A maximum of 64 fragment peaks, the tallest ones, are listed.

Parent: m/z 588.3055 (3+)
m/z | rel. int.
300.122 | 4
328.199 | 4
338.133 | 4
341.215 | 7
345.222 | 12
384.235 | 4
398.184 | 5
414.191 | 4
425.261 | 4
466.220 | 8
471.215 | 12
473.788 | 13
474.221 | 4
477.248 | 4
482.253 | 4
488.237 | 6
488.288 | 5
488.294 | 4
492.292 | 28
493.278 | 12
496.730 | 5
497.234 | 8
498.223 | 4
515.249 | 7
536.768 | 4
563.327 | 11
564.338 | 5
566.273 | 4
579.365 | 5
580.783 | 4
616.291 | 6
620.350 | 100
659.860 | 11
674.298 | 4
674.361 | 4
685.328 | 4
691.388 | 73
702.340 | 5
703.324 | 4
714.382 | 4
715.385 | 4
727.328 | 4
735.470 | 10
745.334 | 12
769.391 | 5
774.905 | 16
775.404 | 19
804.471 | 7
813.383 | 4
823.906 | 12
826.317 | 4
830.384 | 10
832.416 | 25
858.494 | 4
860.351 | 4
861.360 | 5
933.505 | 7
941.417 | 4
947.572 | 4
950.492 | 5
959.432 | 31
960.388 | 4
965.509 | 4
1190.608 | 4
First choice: VDTEKEQELAGAFGIR (99%)
Modifications: none | Calculated monoisotopic mass: 1761.8897 Da | Error: +2.8 ppm | From protein: Thioredoxin (trxA, A0A5M5ZW57) | Protein's organism: Phocaeicola dorei | Precursor neutral mass: 1761.895 Da
Peak annotations: y3-NH3 at 328.199, y3 at 345.222, b8-H2O 2+ at 471.215, int DTEK at 474.221, int TEKE at 488.237, y4 at 492.292, int EKEQ at 515.249, b9 2+ at 536.768, y5 at 563.327, y6 at 620.350, y12 2+ at 659.860, y7-NH3 at 674.361, y7 at 691.388, b6 at 702.340, y13-H2O 2+ at 715.385, y14 2+ at 774.905, y14 2+ 13C at 775.404, y8 at 804.471, y15-NH3 2+ at 823.906, b7 at 830.384, y15 2+ at 832.416, y9 at 933.505, b8-H2O at 941.417, b8 at 959.432, y11 at 1190.608

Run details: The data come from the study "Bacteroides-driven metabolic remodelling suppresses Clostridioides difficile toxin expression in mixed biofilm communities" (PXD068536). Species: Phocaeicola dorei CL02T00C15. Biofilms in SAB+ medium under anaerobic conditions; tryptic digestion; label-free nanoLC (C18 PepSep) coupled to timsTOF Pro in DDA-PASEF mode. The sample: strain: CL02T00C15; medium: SAB+ broth. Proteolytic enzyme: trypsin. The peptides were measured on timsTOF Pro.